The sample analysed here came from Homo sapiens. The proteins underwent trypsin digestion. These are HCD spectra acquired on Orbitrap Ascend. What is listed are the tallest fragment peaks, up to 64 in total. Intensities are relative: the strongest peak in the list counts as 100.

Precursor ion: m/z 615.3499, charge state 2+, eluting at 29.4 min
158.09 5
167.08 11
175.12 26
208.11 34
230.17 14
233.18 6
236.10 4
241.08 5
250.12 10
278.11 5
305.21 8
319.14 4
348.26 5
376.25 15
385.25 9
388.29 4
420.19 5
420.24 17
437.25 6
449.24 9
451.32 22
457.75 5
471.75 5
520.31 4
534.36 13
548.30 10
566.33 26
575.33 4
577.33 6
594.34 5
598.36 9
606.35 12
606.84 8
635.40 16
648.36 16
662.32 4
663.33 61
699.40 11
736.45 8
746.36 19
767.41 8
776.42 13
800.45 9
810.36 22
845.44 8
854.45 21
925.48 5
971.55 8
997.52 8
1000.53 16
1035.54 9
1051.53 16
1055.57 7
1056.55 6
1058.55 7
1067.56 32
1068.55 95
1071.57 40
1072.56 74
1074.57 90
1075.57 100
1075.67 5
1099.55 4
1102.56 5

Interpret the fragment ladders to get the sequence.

The precursor ion at m/z 615.3499 carries charge 2+, so its neutral mass is 1228.685 Da.

y series, read from the C-terminus, starting from water plus a proton (19.018):
y1 175.12: +156.10 = R
y3 385.25: +210.13 = maybe L/I + P; order not shown
y ion 767.41: +382.16 = a gap of unknown composition
y ion 854.45: +87.04 = S
Gap from the last y ion to MH+: 375.24 = A with the terminal +304.21

b ions read from the N-terminal end; the starting point is a proton (1.007):
b1 376.25: +375.24 = A with the terminal +304.21
b3 520.31: +144.06 = maybe G + S; order not shown
b4 577.33: +57.02 = G
b5 648.36: +71.03 = A
b6 776.42: +128.06 = Q
b7 845.44: +69.02 = S(-18.01)
b9 1055.57: +210.13 = maybe L/I + P; order not shown
The whole peptide (MH+ - H2O) lies 156.11 above the last b ion, matching R

Joining the ladders at b 520.31 and y 767.41: 57.02 = G

Result: [+304.2071]-ASGGAQS[-18.0106]{210.13}R, incomplete where a mass is shown.

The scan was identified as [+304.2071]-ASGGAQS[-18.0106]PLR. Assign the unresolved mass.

210.13 = PL (calculated 210.137)
The peptide's calculated mass is 1228.685 Da.

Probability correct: 90%
Ion assignments: 158.09 y1-NH3; 175.12 y1; 305.21 whole tag; 348.26 a1; 376.25 b1; 385.25 y3; 437.25 y4-NH3; 520.31 b3; 577.33 b4; 606.35 parent-H2O++; 606.84 parent-NH3++; 648.36 b5; 767.41 y8; 776.42 b6; 845.44 b7; 854.45 y9; 1055.57 b9